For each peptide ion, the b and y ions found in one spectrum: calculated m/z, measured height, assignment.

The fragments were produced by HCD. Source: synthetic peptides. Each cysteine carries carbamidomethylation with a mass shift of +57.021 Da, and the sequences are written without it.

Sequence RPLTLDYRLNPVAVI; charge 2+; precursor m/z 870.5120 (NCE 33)
132.102 [0.022] [y1+], 231.170 [0.036] [y2+],
254.161 [0.059] [b2+], 498.329 [0.025] [y5+],
508.288 [0.056] [b8++], 564.830 [0.028] [b9++],
581.377 [0.037] [b5+], 621.851 [0.075] [b10++],
670.378 [0.032] [b11++], 696.404 [1.000] [b6+],
719.912 [0.081] [b12++], 755.430 [0.185] [b13++],
804.965 [0.234] [b14++], 859.467 [0.028] [b7+],
1044.620 [0.903] [y9+], 1486.863 [0.042] [y13+],
1583.916 [0.158] [y14+]

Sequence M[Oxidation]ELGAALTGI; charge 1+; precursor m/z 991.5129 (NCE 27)
277.085 [0.222] [b2+], 290.171 [0.124] [y3+],
390.169 [0.362] [b3+], 403.255 [0.045] [y4+],
447.191 [0.163] [b4+], 474.292 [0.075] [y5+],
518.228 [0.480] [b5+], 545.329 [0.042] [y6+],
589.265 [1.000] [b6+], 602.351 [0.124] [y7+],
702.349 [0.703] [b7+], 715.435 [0.186] [y8+],
803.397 [0.475] [b8+], 860.418 [0.138] [b9+]

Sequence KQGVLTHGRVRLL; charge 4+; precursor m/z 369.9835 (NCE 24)
132.102 [0.161] [y1+], 257.161 [0.024] [b2+],
284.184 [0.079] [y7+++], 314.182 [0.042] [b3+],
317.866 [0.073] [y8+++], 355.561 [0.067] [y9+++],
357.243 [0.110] [y6++], 407.591 [0.040] [y11+++],
413.251 [0.202] [b4+], 425.772 [0.562] [y7++],
450.277 [0.036] [y12+++], 476.296 [1.000] [y8++],
526.335 [0.066] [b5+], 532.838 [0.491] [y9++],
582.372 [0.023] [y10++], 610.883 [0.039] [y11++],
627.382 [0.014] [b6+]

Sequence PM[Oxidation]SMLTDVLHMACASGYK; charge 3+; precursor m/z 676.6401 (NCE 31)
147.113 [0.729] [y1+], 245.095 [0.777] [b2+],
310.176 [0.134] [y2+], 332.127 [0.189] [b3+],
367.198 [0.101] [y3+], 454.230 [0.095] [y4+],
463.168 [0.239] [b4+], 512.721 [1.000] [y9++],
525.267 [0.091] [y5+], 569.263 [0.194] [y10++],
571.273 [0.377] [b10++], 618.797 [0.244] [y11++],
636.793 [0.058] [b11++], 685.297 [0.331] [y6+],
726.834 [0.377] [y13++], 756.334 [0.802] [y7+],
783.376 [0.375] [y14++], 792.327 [0.421] [b7+],
848.896 [0.079] [y15++], 887.375 [0.940] [y8+],
891.395 [0.209] [b8+], 892.412 [0.802] [y16++],
965.930 [0.279] [y17++], 1004.479 [0.202] [b9+],
1024.434 [0.730] [y9+], 1137.518 [0.265] [y10+],
1452.661 [0.076] [y13+]

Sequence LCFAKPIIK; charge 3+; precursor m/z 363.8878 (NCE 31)
147.113 [0.766] [y1+], 235.670 [0.207] [y4++],
260.197 [0.610] [y2+], 274.122 [0.451] [b2+],
299.718 [0.021] [y5++], 335.237 [0.040] [y6++],
359.191 [0.027] [b6++], 373.281 [0.136] [y3+],
408.771 [0.132] [y7++], 421.190 [0.136] [b3+],
470.334 [1.000] [y4+], 488.786 [0.180] [y8++],
598.429 [0.261] [y5+], 620.323 [0.034] [b5+],
669.466 [0.445] [y6+], 717.375 [0.195] [b6+],
816.534 [0.086] [y7+], 830.459 [0.099] [b7+]

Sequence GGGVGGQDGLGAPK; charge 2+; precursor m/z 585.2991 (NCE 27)
115.050 [0.032] [b2+], 147.113 [0.167] [y1+],
172.072 [0.100] [b3+], 244.166 [0.395] [y2+],
271.140 [0.203] [b4+], 315.203 [0.054] [y3+],
328.162 [0.068] [b5+], 372.224 [0.110] [y4+],
450.233 [0.069] [y10++], 499.767 [0.060] [y11++],
513.242 [0.051] [b7+], 528.278 [0.077] [y12++],
542.330 [0.079] [y6+], 657.357 [0.148] [y7+],
785.415 [0.098] [y8+], 798.374 [0.065] [b10+],
842.437 [0.321] [y9+], 899.458 [1.000] [y10+],
926.433 [0.114] [b12+]

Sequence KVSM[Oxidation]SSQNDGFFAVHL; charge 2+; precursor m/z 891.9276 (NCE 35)
132.102 [0.028] [y1+], 228.171 [0.031] [b2+],
269.161 [1.000] [y2+], 315.203 [0.029] [b3+],
368.229 [0.104] [y3+], 439.266 [0.118] [y4+],
525.730 [0.036] [b10++], 586.335 [0.065] [y5+],
599.264 [0.021] [b11++], 636.302 [0.021] [b6+],
764.361 [0.030] [b7+], 790.425 [0.084] [y7+],
905.452 [0.025] [y8+], 993.431 [0.024] [b9+],
1019.495 [0.047] [y9+], 1050.452 [0.045] [b10+],
1197.521 [0.087] [b11+], 1234.585 [0.033] [y11+],
1415.626 [0.027] [b13+]

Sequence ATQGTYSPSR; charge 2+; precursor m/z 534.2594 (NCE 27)
173.092 [0.076] [b2+], 359.204 [0.134] [y3+],
446.236 [0.148] [y4+], 448.217 [0.116] [y8++],
609.299 [0.342] [y5+], 710.347 [0.108] [y6+],
767.368 [1.000] [y7+], 895.427 [0.148] [y8+]

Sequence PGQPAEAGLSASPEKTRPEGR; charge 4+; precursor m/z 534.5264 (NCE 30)
155.081 [0.060] [b2+], 175.119 [0.026] [y1+],
181.095 [0.006] [y3++], 232.140 [0.052] [y2+],
283.140 [0.270] [b3+], 357.196 [0.074] [y9+++],
380.193 [0.040] [b4+], 386.207 [0.060] [y10+++],
409.886 [0.019] [y11+++], 422.243 [0.030] [y7++],
438.897 [0.159] [y12+++], 451.230 [0.069] [b5+],
458.236 [0.020] [y4+], 476.592 [0.067] [y13+++],
495.599 [0.068] [y14+++], 519.278 [0.084] [y15+++],
535.291 [1.000] [y9++], 562.292 [0.027] [y16+++],
578.807 [0.314] [y10++], 580.273 [0.158] [b6+],
585.971 [0.020] [y17+++], 592.308 [0.017] [b18+++],
614.326 [0.386] [y11++], 614.337 [0.386] [y5+],
618.322 [0.448] [y18+++], 635.322 [0.014] [b19+++],
651.310 [0.060] [b7+], 657.842 [0.950] [y12++],
680.015 [0.032] [y20+++], 708.331 [0.312] [b8+],
714.384 [0.118] [y13++], 715.385 [0.059] [y6+],
742.894 [0.210] [y14++], 778.413 [0.126] [y15++],
821.415 [0.054] [b9+], 842.934 [0.069] [y16++],
878.453 [0.022] [y17++], 908.447 [0.018] [b10+],
926.979 [0.028] [y18++], 979.484 [0.012] [b11+]